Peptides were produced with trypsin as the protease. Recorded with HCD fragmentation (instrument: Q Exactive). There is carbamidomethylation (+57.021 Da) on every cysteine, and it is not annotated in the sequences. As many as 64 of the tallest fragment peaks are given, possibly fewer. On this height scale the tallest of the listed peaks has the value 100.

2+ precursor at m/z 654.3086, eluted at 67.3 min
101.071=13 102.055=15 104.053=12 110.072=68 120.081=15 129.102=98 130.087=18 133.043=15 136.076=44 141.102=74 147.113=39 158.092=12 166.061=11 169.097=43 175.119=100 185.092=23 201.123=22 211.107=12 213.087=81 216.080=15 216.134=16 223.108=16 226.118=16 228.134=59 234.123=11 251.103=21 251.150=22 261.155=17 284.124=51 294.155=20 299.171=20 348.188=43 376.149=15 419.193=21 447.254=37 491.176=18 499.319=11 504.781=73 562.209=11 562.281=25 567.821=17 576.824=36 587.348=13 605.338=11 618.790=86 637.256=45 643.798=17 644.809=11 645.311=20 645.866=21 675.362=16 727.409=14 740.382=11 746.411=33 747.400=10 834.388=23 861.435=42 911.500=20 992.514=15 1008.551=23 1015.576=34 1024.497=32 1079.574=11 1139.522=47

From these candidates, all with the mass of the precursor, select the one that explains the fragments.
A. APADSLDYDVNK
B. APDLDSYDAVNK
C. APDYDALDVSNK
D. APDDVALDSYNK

APDYDALDVSNK, listed as C.

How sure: 99%
Matched peaks:
129.102 y1-H2O
130.087 y1-NH3
136.076 Y immonium
141.102 a2
147.113 y1
169.097 b2
261.155 y2
284.124 b3
348.188 y3
376.149 int(PDY)
447.254 y4
491.176 int(PDYD)
562.209 b5
562.281 y5
618.790 y11++
645.311 p-H2O++
675.362 y6
746.411 y7
861.435 y8
1024.497 y9
1139.522 y10